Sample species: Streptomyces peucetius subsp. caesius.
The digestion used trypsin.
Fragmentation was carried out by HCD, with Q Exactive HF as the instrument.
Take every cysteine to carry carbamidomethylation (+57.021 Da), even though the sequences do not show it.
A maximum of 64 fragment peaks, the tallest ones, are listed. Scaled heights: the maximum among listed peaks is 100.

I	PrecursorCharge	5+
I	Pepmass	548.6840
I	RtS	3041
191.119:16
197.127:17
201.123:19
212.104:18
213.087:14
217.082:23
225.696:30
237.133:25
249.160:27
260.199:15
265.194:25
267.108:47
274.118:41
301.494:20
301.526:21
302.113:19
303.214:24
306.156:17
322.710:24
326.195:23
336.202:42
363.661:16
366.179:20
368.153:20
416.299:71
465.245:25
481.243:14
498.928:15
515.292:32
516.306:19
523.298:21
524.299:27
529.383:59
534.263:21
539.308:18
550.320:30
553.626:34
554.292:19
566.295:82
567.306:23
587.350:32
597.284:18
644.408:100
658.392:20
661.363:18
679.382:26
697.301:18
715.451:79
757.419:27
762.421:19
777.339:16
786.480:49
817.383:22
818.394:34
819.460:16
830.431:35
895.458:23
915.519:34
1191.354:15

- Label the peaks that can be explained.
  303.214 -> y2 +RK; 416.299 -> y3 +I; 529.383 -> y4 +I; 265.194 -> y4^2; 644.408 -> y5 +D; 322.710 -> y5^2; 715.451 -> y6 +A; 786.480 -> y7 +A; 915.519 -> y8 +E; 515.292 -> y9^2 +N; 553.626 -> y14^3; 336.202 -> b3 +VVH; 465.245 -> b4 +E; 566.295 -> b5 +T; 679.382 -> b6 +L; 895.458 -> b8 +TD; 661.363 -> b6-H2O; 762.421 -> b7-H2O; 212.104 -> internal-NP; 217.082 -> internal-TD; 237.133 -> internal-VH; 267.108 -> internal-HE; 274.118 -> internal-DW-CO; 302.113 -> internal-DW; 366.179 -> internal-VHE; 481.243 -> internal-HETL

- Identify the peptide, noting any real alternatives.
  * VVHETLTDWFDRNPNEAADIIRK | 99%

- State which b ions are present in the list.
  b3, b4, b5, b6 and b8.

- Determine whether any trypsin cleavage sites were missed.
  2, located after R12 and R22.

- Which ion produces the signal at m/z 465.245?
  The peak at m/z 465.245 is the ion b4, which here means the first 4 residues (VVHE), charge 1+.

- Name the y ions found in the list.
  y2, y3, y4, y5, y6, y7, y8, y9 and y14.